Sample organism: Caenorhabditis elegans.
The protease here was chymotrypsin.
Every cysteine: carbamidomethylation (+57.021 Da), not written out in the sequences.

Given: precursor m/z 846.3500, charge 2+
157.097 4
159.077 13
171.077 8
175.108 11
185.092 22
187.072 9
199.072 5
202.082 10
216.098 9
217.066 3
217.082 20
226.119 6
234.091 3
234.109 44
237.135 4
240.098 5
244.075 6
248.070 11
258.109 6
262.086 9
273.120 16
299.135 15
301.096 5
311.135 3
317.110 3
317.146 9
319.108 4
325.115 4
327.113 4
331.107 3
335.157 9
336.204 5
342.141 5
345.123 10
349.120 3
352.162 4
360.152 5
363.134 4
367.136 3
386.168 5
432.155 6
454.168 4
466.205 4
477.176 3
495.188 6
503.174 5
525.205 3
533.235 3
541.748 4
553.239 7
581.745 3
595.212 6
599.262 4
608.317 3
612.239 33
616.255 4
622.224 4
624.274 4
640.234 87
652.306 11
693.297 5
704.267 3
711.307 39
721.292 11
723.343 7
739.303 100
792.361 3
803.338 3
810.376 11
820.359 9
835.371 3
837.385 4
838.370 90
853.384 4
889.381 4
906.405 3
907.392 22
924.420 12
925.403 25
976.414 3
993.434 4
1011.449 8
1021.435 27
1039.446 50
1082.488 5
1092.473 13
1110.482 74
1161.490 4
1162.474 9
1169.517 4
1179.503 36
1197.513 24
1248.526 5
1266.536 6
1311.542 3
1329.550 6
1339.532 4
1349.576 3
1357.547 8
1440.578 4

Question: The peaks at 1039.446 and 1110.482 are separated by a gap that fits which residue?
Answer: The step is 71.036; alanine (A) has residue mass 71.037 and matches it.

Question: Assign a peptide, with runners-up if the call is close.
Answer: DASNDHVVSNASCTTN
Match probability: 0.99

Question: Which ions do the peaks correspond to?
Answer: 234.109 y2; 335.157 y3; 495.188 y4; 187.072 b2; 503.174 b5; 640.234 b6; 739.303 b7; 838.370 b8; 925.403 b9; 1039.446 b10; 1110.482 b11; 1197.513 b12; 599.262 b12^2; 1357.547 b13; 216.098 y2-H2O; 217.082 y2-NH3; 317.146 y3-H2O; 477.176 y4-H2O; 622.224 b6-H2O; 721.292 b7-H2O; 820.359 b8-H2O; 907.392 b9-H2O; 1021.435 b10-H2O; 1092.473 b11-H2O; 1179.503 b12-H2O; 1339.532 b13-H2O; 1440.578 b14-H2O; 159.077 a2; 612.239 a6; 711.307 a7; 810.376 a8; 1011.449 a10; 1082.488 a11; 1169.517 a12; 1329.550 a13; 202.082 internal SN; 234.091 internal CT-CO; 237.135 internal HV; 244.075 internal CT-H2O; 248.070 internal SC; 262.086 internal CT; 273.120 internal ASN; 301.096 internal ASC-H2O; 317.110 internal SND; 319.108 internal ASC; 331.107 internal SCT-H2O; 336.204 internal HVV; 345.123 internal CTT-H2O; 349.120 internal SCT; 352.162 internal DHV; 360.152 internal SNAS; 363.134 internal CTT; 367.136 internal NDH; 454.168 internal SNDH; 466.205 internal NDHV

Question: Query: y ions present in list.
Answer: y2, y3 and y4.

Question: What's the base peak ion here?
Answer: The ion observed at m/z 739.303 is b7. It represents the first 7 residues (DASNDHV), charge 1+.